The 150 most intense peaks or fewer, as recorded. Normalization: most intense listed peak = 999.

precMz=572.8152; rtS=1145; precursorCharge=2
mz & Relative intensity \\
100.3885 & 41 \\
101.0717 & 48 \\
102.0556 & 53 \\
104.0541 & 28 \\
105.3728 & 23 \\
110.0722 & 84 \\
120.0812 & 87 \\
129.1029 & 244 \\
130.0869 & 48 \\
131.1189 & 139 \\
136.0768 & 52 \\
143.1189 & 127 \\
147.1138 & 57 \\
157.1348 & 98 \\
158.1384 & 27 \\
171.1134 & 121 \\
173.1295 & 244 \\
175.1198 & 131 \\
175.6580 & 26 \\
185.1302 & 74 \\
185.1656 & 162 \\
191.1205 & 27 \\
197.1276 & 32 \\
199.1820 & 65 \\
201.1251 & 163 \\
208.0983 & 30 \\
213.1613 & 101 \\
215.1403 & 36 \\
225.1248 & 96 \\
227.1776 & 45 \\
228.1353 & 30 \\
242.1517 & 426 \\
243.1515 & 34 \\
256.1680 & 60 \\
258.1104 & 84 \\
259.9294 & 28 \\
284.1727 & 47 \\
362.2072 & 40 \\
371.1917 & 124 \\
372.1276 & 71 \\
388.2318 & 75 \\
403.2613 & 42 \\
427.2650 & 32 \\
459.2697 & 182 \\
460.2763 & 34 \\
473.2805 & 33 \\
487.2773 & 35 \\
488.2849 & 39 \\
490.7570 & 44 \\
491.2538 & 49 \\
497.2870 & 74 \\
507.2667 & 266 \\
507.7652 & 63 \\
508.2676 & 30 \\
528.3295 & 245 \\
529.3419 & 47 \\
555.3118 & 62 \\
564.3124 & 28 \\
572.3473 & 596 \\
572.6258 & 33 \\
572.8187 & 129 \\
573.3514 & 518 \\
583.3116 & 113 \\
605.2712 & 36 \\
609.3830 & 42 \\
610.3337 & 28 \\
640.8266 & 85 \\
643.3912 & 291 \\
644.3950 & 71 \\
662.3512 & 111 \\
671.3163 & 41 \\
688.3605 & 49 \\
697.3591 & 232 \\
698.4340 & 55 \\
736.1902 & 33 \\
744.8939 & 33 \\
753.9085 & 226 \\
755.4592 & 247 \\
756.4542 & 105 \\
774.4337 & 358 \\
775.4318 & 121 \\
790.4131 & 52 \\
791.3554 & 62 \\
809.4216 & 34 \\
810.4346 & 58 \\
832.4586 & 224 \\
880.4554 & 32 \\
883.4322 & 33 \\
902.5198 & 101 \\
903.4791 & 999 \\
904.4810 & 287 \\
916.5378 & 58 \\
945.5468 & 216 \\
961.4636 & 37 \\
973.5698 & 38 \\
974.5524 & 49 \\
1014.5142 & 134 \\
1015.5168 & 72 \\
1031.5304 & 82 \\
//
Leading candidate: IQEMALAVNR (0.99)
Molecular formula: C48H85N15O15S
Calculated mass: 1143.6070 Da
Precursor error: +7.7 ppm
Intensity explained: 36%
Backbone bonds with an ion: 7 of 9
From protein: Phosphoribosylaminoimidazole-succinocarboxamide synthase (purC, A0A8S0W7N9)
Location: 151-160
Taxon: Acididesulfobacillus acetoxydans
Neutral mass: 1143.616 Da
Fragment annotation: 175.1198 y1, 388.2318 y3, 459.2697 y4, 643.3912 y6, 774.4337 y7, 903.4791 y8, 1031.5304 y9, 242.1517 b2, 371.1917 b3, 1014.5142 y9-17, 507.2667 y9-18^2, 225.1248 b2-17, 256.1680 int(ALA), 101.0717 Q immonium, 102.0556 E immonium, 104.0541 M immonium, 460.2763 y4+i, 507.7652 y9-18^2+i, 508.2676 y9-18^2+2i, 644.3950 y6+i, 904.4810 y8+i, 1015.5168 y9-17+i
Probable co-eluting peptide: TVLGLSNVSQK/2 at m/z 573.34, with 147.1138 y1, 201.1251 b2, 362.2072 y3, 662.3512 y6, 775.4318 y7, 832.4586 y8, 945.5468 y9

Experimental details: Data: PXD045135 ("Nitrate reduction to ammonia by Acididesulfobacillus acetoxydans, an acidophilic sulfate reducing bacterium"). Source species: Acididesulfobacillus acetoxydans. Recorded for this sample: strain: DSM 29876; material: cells; medium: anoxic basal medium with glycerol and yeast extract; time: mid-exponential phase; treatment: nitrate as electron acceptor (20 mM nitrate). Proteins were digested with trypsin. Which instrument and fragmentation? Orbitrap Exploris 480 and HCD.